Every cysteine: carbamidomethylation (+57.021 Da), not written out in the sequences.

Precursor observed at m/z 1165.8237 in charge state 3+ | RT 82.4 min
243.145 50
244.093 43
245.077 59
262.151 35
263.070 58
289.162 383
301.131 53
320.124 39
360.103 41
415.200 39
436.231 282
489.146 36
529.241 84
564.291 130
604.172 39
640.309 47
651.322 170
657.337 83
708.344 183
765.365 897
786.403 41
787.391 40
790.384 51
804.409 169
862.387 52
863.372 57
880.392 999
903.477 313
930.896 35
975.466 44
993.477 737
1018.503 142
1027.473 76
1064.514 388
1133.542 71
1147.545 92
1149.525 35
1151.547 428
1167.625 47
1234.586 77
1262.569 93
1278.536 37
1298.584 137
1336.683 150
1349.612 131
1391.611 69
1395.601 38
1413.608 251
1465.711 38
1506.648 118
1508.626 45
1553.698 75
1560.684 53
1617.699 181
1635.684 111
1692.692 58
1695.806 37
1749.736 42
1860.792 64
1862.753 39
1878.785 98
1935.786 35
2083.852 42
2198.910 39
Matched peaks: 289.162 [y(3) +GGR], 436.231 [y(4) +F], 564.291 [y(5) +Q], 651.322 [y(6) +S], 708.344 [y(7) +G], 765.365 [y(8) +G], 880.392 [y(9) +D], 993.477 [y(10) +L], 1064.514 [y(11) +A], 1151.547 [y(12) +S], 1298.584 [y(13) +M[Oxidation]], 1413.608 [y(14) +D], 1560.684 [y(15) +F], 1617.699 [y(16) +G], 1860.792 [y(19) +GGE], 930.896 [y(19)++], 415.200 [b(3) +IDW], 529.241 [b(4) +N], 657.337 [b(5) +K], 804.409 [b(6) +F], 903.477 [b(7) +V], 1018.503 [b(8) +D], 1147.545 [b(9) +E], 1262.569 [b(10) +D], 1391.611 [b(11) +E], 1506.648 [b(12) +D], 1635.684 [b(13) +E], 1692.692 [b(14) +G], 1749.736 [b(15) +G], 1878.785 [b(16) +E], 1935.786 [b(17) +G], 862.387 [y(9)-H2O], 863.372 [y(9)-NH3], 975.466 [y(10)-H2O], 1133.542 [y(12)-H2O], 1234.586 [y(13)-CH4SO], 1349.612 [y(14)-CH4SO], 1395.601 [y(14)-H2O], 1553.698 [y(16)-CH4SO], 640.309 [b(5)-NH3], 243.145 [internal NK], 244.093 [internal EGG], 245.077 [internal DE], 263.070 [internal DM[Oxidation]], 301.131 [internal WN], 320.124 [internal GFD], 360.103 [internal DED], 489.146 [internal DEDE]
Interpretation: IDWNKFVDEDEDEGGEGFDM[Oxidation]SALDGGSQFGGR
P(correct): 99%
Share of listed intensity explained: 91%; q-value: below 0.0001; Protein match: CS domain-containing protein (Esi_0301_0005, D8LKN6); Protein positions: 103-134; Organism: Ectocarpus siliculosus; Precursor neutral mass: 3494.449 Da; Residues whose order the peaks leave open: I1-W3, G30-R32

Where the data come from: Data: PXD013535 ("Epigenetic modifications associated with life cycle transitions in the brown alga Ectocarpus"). Organism: Ectocarpus siliculosus. Sample details: strain: Ec32; material: histones from isolated nuclei; extract: acid-extracted histones, SDS-PAGE gel band, protease digest. The peptides result from digestion with trypsin. These are HCD spectra acquired on Q Exactive HF-X.